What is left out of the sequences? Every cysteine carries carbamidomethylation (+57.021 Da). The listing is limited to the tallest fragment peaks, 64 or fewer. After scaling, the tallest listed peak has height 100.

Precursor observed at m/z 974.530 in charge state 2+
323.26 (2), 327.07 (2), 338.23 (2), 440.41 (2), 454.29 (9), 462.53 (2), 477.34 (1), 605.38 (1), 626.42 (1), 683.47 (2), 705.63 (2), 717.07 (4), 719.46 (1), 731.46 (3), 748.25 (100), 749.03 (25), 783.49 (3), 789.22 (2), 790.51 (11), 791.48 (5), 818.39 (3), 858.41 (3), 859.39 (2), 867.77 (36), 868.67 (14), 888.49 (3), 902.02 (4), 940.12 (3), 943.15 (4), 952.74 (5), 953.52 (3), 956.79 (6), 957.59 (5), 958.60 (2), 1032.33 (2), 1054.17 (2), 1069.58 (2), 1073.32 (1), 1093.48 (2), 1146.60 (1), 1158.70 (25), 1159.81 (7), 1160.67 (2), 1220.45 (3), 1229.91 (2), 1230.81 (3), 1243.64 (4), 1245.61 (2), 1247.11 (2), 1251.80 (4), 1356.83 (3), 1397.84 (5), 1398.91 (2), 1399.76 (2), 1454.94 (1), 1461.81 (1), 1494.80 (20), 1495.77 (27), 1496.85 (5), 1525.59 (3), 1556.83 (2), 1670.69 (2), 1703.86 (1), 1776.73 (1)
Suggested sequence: AE(+14.02)PAAPPAAPSTPAPPPAVPK
P(correct): 0.40
Observed mass: 1947.045 Da
Assignments:
323.26 2 none
327.07 2 none
338.23 2 none
440.41 2 none
454.29 9 b5
462.53 2 none
477.34 1 none
605.38 1 none
626.42 1 none
683.47 2 none
705.63 2 y7
717.07 4 none
719.46 1 b8
731.46 3 none
748.25 100 y16^2
749.03 25 none
783.49 3 y17^2
789.22 2 none
790.51 11 b9
791.48 5 b9 13C
818.39 3 none
858.41 3 none
859.39 2 none
867.77 36 y19^2
868.67 14 none
888.49 3 none
902.02 4 none
940.12 3 none
943.15 4 none
952.74 5 none
953.52 3 none
956.79 6 none
957.59 5 none
958.60 2 none
1032.33 2 none
1054.17 2 none
1069.58 2 none
1073.32 1 none
1093.48 2 none
1146.60 1 none
1158.70 25 y12
1159.81 7 y12 13C
1160.67 2 none
1220.45 3 none
1229.91 2 none
1230.81 3 none
1243.64 4 b14
1245.61 2 none
1247.11 2 none
1251.80 4 none
1356.83 3 none
1397.84 5 y15
1398.91 2 y15 13C
1399.76 2 none
1454.94 1 none
1461.81 1 none
1494.80 20 y16
1495.77 27 none
1496.85 5 none
1525.59 3 none
1556.83 2 none
1670.69 2 none
1703.86 1 none
1776.73 1 none

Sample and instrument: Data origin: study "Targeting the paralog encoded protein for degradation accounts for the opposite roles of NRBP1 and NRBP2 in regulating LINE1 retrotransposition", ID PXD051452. The sample under study is from Homo sapiens. Conditions of this sample: strain: MCF-7; material: cells; extract: immunoprecipitate, in-gel trypsin digest. Proteins were digested with trypsin. The fragment scans are low resolution (about ±0.5 m/z).